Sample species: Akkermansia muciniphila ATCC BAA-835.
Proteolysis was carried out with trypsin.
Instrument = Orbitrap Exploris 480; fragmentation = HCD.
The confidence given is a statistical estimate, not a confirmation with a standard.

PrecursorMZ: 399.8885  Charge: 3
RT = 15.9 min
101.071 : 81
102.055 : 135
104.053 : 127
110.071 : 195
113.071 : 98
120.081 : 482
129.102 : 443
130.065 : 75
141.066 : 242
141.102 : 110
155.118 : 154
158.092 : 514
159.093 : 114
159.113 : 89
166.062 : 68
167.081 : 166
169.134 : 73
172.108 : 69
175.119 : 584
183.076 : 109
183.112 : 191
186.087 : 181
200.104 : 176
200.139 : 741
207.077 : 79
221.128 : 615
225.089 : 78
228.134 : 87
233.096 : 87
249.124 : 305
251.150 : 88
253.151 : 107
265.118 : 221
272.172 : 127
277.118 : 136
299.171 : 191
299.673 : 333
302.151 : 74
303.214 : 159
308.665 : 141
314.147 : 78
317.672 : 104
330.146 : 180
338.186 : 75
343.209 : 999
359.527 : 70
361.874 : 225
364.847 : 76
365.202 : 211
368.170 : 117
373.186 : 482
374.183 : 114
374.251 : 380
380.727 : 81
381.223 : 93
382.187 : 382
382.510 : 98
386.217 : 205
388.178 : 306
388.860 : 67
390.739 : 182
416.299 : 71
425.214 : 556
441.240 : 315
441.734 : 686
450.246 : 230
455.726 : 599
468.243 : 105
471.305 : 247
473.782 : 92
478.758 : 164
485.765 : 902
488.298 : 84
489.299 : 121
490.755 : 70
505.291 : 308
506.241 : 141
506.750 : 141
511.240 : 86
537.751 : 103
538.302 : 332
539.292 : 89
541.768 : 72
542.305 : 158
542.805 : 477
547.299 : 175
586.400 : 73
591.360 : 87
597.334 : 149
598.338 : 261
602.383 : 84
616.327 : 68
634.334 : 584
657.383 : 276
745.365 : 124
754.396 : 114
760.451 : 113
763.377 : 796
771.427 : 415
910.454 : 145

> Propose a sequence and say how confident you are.
NLAQNWKPAR, confident

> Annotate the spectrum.
imm. Q at 101.071, y1-NH3 at 158.092, imm. W at 159.093, y3^2+ at 172.108, y1 at 175.119, a2 at 200.139, b2 at 228.134, b3 at 299.171, internal-AQN at 314.147, y3 at 343.209, y9^3+ at 361.874, y6^2+ at 386.217, y7-NH3^2+ at 441.734, y7^2+ at 450.246, b8-NH3^2+ at 468.243, y4 at 471.305, y8^2+ at 485.765, y9^2+ at 542.305, y5 at 657.383, y6-NH3 at 754.396, y6 at 771.427
Likely interfering peptide: NATFEEMAKR [z=3] - b2 at 186.087, y2 at 303.214, y3 at 374.251, y4 at 505.291, y5 at 634.334, y6 at 763.377